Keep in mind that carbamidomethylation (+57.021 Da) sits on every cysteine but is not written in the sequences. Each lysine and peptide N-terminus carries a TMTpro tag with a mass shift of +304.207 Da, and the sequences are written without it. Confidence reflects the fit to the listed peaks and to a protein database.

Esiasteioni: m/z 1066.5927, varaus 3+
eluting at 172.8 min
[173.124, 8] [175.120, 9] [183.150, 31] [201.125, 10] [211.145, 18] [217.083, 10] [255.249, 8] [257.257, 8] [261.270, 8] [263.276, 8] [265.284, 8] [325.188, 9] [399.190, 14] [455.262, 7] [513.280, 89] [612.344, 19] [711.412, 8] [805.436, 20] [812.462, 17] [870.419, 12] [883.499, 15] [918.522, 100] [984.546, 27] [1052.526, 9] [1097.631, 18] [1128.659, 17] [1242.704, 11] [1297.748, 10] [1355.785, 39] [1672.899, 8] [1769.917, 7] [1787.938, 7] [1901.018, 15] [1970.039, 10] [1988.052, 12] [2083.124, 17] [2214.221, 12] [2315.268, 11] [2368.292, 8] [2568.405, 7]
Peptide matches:
1. VGSAADIPINISETDLSLLTATVVPPSGR, secure
Precursor error: +1.5 ppm | Matched intensity: 87% | Observed mass: 3196.756 Da | Order not shown by the fragments: V1-D6, P8-I9, S12-T14, P25-G28
Annotation:
[173.124, 8] [?] [175.120, 9] [y1] [183.150, 31] [IP-CO internal] [201.125, 10] [IS internal] [211.145, 18] [IP internal] [217.083, 10] [SE internal] [255.249, 8] [?] [257.257, 8] [?] [261.270, 8] [?] [263.276, 8] [?] [265.284, 8] [?] [325.188, 9] [PIN internal] [399.190, 14] [?] [455.262, 7] [?] [513.280, 89] [y5] [612.344, 19] [y6] [711.412, 8] [y7] [805.436, 20] [b6] [812.462, 17] [y8] [870.419, 12] [?] [883.499, 15] [y9] [918.522, 100] [b7] [984.546, 27] [y10] [1052.526, 9] [?] [1097.631, 18] [y11] [1128.659, 17] [b9] [1242.704, 11] [b10] [1297.748, 10] [y13] [1355.785, 39] [b11] [1672.899, 8] [b14] [1769.917, 7] [b15-H2O] [1787.938, 7] [b15] [1901.018, 15] [b16] [1970.039, 10] [b17-H2O] [1988.052, 12] [b17] [2083.124, 17] [b18-H2O] [2214.221, 12] [b19] [2315.268, 11] [b20] [2368.292, 8] [b21-H2O] [2568.405, 7] [b23-H2O]

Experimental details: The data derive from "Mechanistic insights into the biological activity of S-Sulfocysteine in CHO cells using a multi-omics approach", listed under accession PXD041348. Organism(s): Cricetulus griseus. Digest: trypsin. Measured on timsTOF Pro.